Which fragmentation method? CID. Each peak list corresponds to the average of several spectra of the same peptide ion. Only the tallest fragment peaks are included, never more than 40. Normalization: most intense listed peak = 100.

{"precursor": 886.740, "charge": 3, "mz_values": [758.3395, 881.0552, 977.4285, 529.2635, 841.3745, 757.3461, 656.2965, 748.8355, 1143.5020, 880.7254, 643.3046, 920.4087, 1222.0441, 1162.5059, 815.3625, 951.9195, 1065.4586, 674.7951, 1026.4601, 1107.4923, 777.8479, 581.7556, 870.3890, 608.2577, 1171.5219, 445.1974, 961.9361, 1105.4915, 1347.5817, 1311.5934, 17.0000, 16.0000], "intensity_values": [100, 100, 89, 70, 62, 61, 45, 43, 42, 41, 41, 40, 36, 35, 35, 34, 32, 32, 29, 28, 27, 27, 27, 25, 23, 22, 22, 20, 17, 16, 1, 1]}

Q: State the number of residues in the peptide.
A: 24 amino acid residues.

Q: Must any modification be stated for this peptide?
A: Modifications to report: none.

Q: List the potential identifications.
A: SQTQYQGHVNPAGQGQGYNNPQER (99%)

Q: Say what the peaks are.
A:
  445.1974 b4
  529.2635 y4
  581.7556 y10^2+
  608.2577 b5
  643.3046 y5
  656.2965 b12^2+
  748.8355 b14^2+
  757.3461 y6
  758.3395 y14^2+
  815.3625 y15^2+
  841.3745 b16^2+
  880.7254 prec-H2O^3+
  881.0552 prec-NH3^3+
  920.4087 y7
  961.9361 y18^2+
  977.4285 y8
  1065.4586 b20^2+
  1105.4915 y9
  1107.4923 y20^2+
  1143.5020 b10
  1162.5059 y10
  1171.5219 y21^2+
  1222.0441 y22^2+
  1311.5934 b12
  1347.5817 y12

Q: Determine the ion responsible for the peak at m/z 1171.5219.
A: m/z 1171.5219 is labelled y21^2+, which refers to the last 21 residues (QYQGHVNPAGQGQGYNNPQER), charge 2+.

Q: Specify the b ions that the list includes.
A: b4, b5, b10, b12, b14, b16 and b20.